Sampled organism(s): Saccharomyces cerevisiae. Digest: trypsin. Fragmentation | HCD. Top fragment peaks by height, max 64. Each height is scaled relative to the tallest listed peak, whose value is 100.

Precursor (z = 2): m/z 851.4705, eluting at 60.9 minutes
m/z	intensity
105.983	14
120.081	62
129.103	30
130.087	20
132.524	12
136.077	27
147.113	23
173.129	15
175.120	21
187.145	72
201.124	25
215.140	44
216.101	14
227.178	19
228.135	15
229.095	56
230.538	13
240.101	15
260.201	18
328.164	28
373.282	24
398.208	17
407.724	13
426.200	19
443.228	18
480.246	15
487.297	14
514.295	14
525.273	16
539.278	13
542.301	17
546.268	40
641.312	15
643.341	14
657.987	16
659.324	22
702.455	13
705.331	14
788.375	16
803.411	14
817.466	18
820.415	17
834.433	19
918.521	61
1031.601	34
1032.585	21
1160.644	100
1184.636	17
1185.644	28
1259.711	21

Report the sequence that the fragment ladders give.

Charge 2+ and m/z 851.4705 put the neutral mass of the precursor at 1700.926 Da.

y series, read from the C-terminus, starting from water plus a proton (19.018):
y1 147.113: +128.095 = K
y2 260.201: +113.088 = L/I
y3 373.282: +113.081 = L/I
y? 817.466: +444.184 = unidentified residues
y? 918.521: +101.055 = T
y? 1031.601: +113.080 = L/I
y? 1160.644: +129.043 = E
y? 1259.711: +99.067 = V
Last y ion to MH+: 442.22 = unidentified residues

b ladder, starting at 1.007 for a proton, read from the N-terminus:
b2 215.140: +214.133 = a gap (could be L/I + T, in either order)
b4 443.228: +228.088 = a gap (could be M + P, or N + N, in either order)
b5 542.301: +99.073 = V

These singly charged ions give only part of the sequence: [gap 214.133][gap 228.088]VELT[gap 444.184]LLK. L is written for L/I.

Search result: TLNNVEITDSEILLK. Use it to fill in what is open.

- TL: calculated 214.132, observed 214.133
- NN: calculated 228.086, observed 228.088
- DSEI: calculated 444.186, observed 444.184
The peptide's calculated mass is 1700.920 Da.

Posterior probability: 0.99
Fragment annotation:
| m/z | ion |
|---|---|
| 147.113 | y1 |
| 260.201 | y2 |
| 373.282 | y3 |
| 817.466 | y7 |
| 918.521 | y8 |
| 1031.601 | y9 |
| 1160.644 | y10 |
| 1259.711 | y11 |
| 215.140 | b2 |
| 443.228 | b4 |
| 542.301 | b5 |
| 129.103 | y1-H2O |
| 130.087 | y1-NH3 |
| 426.200 | b4-NH3 |
| 525.273 | b5-NH3 |
| 187.145 | a2 |
| 227.178 | int. IL |
| 228.135 | int. LN |
| 229.095 | int. NN |
| 328.164 | int. NNV |